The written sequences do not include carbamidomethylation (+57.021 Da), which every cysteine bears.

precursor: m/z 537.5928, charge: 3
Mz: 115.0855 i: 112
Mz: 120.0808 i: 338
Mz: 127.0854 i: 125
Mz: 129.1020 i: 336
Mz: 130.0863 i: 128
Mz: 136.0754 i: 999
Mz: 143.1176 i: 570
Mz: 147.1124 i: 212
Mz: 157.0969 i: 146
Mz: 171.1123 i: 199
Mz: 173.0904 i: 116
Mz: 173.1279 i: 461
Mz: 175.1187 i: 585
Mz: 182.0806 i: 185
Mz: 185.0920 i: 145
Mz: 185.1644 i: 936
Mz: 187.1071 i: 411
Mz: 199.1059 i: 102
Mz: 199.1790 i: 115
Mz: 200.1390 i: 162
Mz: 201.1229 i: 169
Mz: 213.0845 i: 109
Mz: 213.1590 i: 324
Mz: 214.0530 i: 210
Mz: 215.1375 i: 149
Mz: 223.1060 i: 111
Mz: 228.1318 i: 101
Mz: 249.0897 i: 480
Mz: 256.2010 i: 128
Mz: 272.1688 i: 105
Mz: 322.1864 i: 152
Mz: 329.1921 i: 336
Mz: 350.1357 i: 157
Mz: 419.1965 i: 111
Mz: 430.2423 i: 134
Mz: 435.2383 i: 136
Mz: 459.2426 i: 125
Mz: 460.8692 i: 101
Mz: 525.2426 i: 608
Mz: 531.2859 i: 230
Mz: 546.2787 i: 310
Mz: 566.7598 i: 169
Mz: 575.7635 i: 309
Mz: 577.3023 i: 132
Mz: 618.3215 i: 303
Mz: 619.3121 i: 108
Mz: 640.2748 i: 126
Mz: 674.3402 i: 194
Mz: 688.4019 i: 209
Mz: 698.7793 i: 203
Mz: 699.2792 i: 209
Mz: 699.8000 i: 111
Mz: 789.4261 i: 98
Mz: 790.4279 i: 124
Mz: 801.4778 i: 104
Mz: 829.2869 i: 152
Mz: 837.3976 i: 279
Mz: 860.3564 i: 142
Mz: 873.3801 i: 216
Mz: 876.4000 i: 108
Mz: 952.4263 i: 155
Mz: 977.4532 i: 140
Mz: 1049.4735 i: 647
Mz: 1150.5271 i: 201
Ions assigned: 120.0808 is imm. F; 136.0754 is imm. Y; 171.1123 is int(TP-CO); 175.1187 is y1; 185.0920 is int(PD-CO); 185.1644 is a2; 199.1059 is int(TP); 213.0845 is int(PD); 213.1590 is b2; 215.1375 is int(LT); 249.0897 is int(TM[Oxidation]); 322.1864 is y2; 350.1357 is int(TM[Oxidation]T); 419.1965 is y6++; 459.2426 is y3; 525.2426 is y8++; 546.2787 is y4; 566.7598 is y9-H2O++; 575.7635 is y9++; 640.2748 is y10-H2O++; 674.3402 is y5; 699.8000 is y11++; 837.3976 is y6; 952.4263 is y7; 1049.4735 is y8; 1150.5271 is y9
ID: VLTM[Oxidation]TPDYQSHFR
Assignment confidence: confident
Molecular formula: C71H107N19O22S; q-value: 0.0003; From protein: Keratin, type I cuticular Ha2 (KRT32, Q14532); Species: Homo sapiens; Precursor neutral mass: 1609.757 Da

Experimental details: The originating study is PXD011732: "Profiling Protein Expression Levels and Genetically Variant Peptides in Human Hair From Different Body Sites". Organism(s): Homo sapiens. Digestion protease: trypsin. Fragment spectra were generated by HCD and measured on Q Exactive.